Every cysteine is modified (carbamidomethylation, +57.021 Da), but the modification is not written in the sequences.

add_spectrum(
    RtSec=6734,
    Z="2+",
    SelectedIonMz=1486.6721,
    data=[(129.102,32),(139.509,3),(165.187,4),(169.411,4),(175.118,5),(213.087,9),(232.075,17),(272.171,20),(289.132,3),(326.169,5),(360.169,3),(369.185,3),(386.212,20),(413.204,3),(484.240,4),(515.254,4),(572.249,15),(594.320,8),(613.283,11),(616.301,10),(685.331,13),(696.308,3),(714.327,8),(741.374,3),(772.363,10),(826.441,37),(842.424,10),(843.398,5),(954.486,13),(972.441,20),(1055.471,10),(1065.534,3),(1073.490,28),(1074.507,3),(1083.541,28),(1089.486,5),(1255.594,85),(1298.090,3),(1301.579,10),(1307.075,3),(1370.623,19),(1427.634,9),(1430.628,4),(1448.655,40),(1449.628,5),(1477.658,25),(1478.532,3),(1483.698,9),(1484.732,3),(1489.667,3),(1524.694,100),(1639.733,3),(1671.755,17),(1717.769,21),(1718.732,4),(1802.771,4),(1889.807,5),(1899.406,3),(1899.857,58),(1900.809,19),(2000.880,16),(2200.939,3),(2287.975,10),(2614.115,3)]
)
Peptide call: ACKPDLSAETPMFPGN[Deamidated]GDEQPLTENPR, 99%
Elemental formula: C125H194N34O46S2; Theoretical neutral mass: 2971.3328 Da; Mass error: -1.1 ppm; Intensity explained: 85%; Backbone bonds with an ion: 22 of 26; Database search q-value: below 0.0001; Protein match: Pro-opiomelanocortin (POMC, P01189); Observed mass: 2971.330 Da; Order not shown by the fragments: A1-C2, P4-D5, G17-D18, P21-L22
Labelled peaks:
175.118,y1 +R
272.171,y2 +P
386.212,y3 +N
515.254,y4 +E
616.301,y5 +T
826.441,y7 +PL
954.486,y8 +Q
1083.541,y9 +E
1255.594,y11 +GD
1370.623,y12 +N[Deamidated]
1427.634,y13 +G
714.327,y13^2+
1524.694,y14 +P
1671.755,y15 +F
1802.771,y16 +M
1899.857,y17 +P
2000.880,y18 +T
2200.939,y20 +AE
2287.975,y21 +S
1307.075,y24^2+ +PDL
232.075,b2 +AC
360.169,b3 +K
572.249,b5 +PD
685.331,b6 +L
772.363,b7 +S
843.398,b8 +A
972.441,b9 +E
1073.490,b10 +T
1301.579,b12 +PM
1448.655,b13 +F
1717.769,b16 +PGN[Deamidated]
1889.807,b18 +GD
369.185,y3-NH3
1065.534,y9-H2O
1298.090,y24-H2O^2+
1055.471,b10-H2O
1430.628,b13-H2O
1477.658,parent-H2O^2+
213.087,internal-PD
289.132,internal-CK
326.169,internal-PDL
413.204,internal-PDLS
484.240,internal-PDLSA
613.283,internal-PDLSAE

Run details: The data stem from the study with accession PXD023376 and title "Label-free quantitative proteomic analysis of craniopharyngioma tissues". Material from Homo sapiens was analysed. Label-free proteomic comparison of the two craniopharyngioma subtypes, adamantinomatous (ACP) and papillary (PCP), using frozen tumor tissue. Six ACP and six PCP tumors were each analysed by single-run LC-MS/MS to find subtype-associated protein changes. Conditions of this sample: material: tumor tissue; clinical group: adamantinomatous craniopharyngioma. The protease here was trypsin. For these measurements the instrument was Q Exactive Plus and fragmentation was done by HCD.